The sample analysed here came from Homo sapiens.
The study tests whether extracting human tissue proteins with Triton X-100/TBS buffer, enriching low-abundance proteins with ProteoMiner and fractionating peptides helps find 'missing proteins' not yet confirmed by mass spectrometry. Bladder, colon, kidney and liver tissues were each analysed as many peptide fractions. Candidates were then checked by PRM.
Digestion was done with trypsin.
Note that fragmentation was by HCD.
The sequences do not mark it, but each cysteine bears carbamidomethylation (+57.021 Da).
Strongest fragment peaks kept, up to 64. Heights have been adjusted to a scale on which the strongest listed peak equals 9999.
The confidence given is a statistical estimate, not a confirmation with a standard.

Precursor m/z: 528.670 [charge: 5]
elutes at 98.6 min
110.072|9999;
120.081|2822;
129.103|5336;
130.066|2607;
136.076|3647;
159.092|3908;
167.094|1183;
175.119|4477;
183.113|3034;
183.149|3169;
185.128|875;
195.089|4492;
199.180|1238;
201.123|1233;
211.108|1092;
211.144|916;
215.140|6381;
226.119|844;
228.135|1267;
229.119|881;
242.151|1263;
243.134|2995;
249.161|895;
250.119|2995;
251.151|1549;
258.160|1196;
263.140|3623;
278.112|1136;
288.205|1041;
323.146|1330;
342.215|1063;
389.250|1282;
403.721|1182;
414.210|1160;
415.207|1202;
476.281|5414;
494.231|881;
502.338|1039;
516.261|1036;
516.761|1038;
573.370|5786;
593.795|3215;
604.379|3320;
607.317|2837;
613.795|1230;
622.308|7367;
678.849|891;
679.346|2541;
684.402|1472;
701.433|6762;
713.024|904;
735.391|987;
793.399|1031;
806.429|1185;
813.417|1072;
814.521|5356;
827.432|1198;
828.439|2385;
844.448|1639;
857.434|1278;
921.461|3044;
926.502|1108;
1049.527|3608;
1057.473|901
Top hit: LNYIHWVEDLIGHQDSDKSTLR
How sure: very strong
Formula: C117H179N33O37
Theoretical neutral mass: 2638.3140 Da
Cleavages seen: 15 of 21
From protein: RNA N(6)-adenosine-methyltransferase METTL16 (METTL16, Q86W50)
Protein positions: 83-104
Observed mass: 2638.314 Da
Residues the ladder does not order: L1-N2, Y3-W6, E8-D9, S16-D17
Assigned peaks: H immonium 110.072; Y immonium 136.076; W immonium 159.092; internal GH-CO 167.094; y1 175.119; internal GH 195.089; internal VE-CO 201.123; b2-NH3 211.108; internal TL 215.140; b2 228.135; internal VE 229.119; internal NY-CO 250.119; internal IH 251.151; internal NY 278.112; y2 288.205; internal GHQ 323.146; y3 389.250; y7²⁺ 403.721; b6²⁺ 414.210; y11³⁺ 415.207; y4 476.281; y9-H2O²⁺ 516.261; y9-NH3²⁺ 516.761; y10²⁺ 593.795; y5 604.379; y11-NH3²⁺ 613.795; y11²⁺ 622.308; y12²⁺ 678.849; y13²⁺ 735.391; y7 806.429; b6 827.432; y15²⁺ 857.434; y8 921.461; b7 926.502; y9 1049.527